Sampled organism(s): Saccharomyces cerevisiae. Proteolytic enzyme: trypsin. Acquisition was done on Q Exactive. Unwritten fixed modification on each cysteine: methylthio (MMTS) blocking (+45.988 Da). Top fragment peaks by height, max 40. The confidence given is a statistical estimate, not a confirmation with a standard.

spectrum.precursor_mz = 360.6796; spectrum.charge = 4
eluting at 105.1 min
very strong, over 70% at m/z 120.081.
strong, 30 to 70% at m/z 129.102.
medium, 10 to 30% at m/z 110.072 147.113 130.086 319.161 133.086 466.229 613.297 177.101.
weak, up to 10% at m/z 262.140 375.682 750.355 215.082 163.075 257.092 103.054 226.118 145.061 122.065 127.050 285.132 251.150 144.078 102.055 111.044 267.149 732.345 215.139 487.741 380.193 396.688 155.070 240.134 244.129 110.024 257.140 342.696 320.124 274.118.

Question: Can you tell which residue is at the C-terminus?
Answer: K, that is, lysine.

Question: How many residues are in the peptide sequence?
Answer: Its length is 12 residues.

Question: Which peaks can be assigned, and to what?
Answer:
147.113 y1
262.140 y2
319.161 y3
466.229 y4
613.297 y5
750.355 y6
375.682 y6++
320.124 b3
487.741 b8++
129.102 y1-H2O
130.086 y1-NH3
244.129 y2-H2O
732.345 y6-H2O
145.061 a2
251.150 IH internal
257.140 HF-CO internal
285.132 HF internal
380.193 EIH internal
102.055 E immonium
110.072 H immonium
120.081 F immonium

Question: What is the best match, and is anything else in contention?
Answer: DGFKEIHFFGDK (firm, 99%)

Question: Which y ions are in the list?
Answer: y1, y2, y3, y4, y5 and y6.

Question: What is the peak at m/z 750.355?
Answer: m/z 750.355 is assigned as y6, that is, the last 6 residues (HFFGDK), charge 1+.